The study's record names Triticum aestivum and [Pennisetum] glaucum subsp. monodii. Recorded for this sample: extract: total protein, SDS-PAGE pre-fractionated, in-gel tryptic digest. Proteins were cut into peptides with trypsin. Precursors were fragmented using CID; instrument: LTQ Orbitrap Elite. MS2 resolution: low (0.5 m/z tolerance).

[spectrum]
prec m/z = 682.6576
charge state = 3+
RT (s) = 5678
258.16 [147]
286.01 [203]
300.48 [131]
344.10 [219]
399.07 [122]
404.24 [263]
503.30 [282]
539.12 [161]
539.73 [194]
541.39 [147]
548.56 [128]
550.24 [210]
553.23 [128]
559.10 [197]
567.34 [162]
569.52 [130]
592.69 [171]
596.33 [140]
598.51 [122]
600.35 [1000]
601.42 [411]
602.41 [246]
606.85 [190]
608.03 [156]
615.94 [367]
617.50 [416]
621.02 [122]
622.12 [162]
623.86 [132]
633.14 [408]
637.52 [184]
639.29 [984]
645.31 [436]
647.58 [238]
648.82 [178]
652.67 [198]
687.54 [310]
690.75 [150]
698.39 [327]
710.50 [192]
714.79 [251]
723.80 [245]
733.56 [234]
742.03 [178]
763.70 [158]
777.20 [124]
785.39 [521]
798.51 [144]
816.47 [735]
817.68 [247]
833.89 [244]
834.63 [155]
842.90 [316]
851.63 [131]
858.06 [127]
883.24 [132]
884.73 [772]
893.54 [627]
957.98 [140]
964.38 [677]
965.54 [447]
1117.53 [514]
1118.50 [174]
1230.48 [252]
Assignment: (ac)-AFTDSWTHEIESPVAASR
ID confidence: high, 99%
Other possibilities: nothing close
Modifications: acetylation on the N-terminus
Calculated mass: 2044.9490 Da
Precursor error: +0.9 ppm
Bonds covered: 12 of 17
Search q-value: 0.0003
Protein match: Bet v I/Major latex protein domain-containing protein (CFC21_051961, A0A9R1G8C2)
Position in protein: 2-19
Neutral mass: 2044.951 Da
Peaks accounted for: 344.10 -> b3-H2O or y7(2+), 404.24 -> y4, 503.30 -> y5, 550.24 -> b9-H2O(2+), 559.10 -> b9(2+), 598.51 -> y11(2+), 600.35 -> y6, 601.42 -> y6 M+1, 606.85 -> b10-H2O(2+), 615.94 -> b10(2+), 645.31 -> y17(3+), 687.54 -> y7, 714.79 -> b12-H2O(2+), 723.80 -> b12(2+), 742.03 -> y13(2+), 785.39 -> y14(2+), 816.47 -> y8, 842.90 -> y15(2+), 893.54 -> y16(2+), 957.98 -> y17-H2O(2+), 1117.53 -> b9, 1118.50 -> b9 M+1, 1230.48 -> b10